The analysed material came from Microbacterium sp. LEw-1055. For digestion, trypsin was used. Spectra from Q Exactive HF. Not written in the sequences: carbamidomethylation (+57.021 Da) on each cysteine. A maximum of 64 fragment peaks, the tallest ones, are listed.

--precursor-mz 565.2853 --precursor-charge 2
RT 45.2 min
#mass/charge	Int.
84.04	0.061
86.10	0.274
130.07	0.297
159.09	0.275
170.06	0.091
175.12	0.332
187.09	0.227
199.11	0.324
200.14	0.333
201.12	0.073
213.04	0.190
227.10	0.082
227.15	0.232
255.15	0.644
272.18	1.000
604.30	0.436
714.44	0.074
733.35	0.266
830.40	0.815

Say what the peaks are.
175.12	y1
604.30	y5
733.35	y6
830.40	y7
272.18	a2
199.11	int PE-CO
227.10	int PE
84.04	imm E-H2O
86.10	imm L/I
159.09	imm W

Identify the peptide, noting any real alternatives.
- WLPETAQER | 99%

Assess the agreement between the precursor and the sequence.
The calculated m/z comes out at 565.2855, for an error of -0.3 ppm.

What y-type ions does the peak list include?
y1, y5, y6 and y7.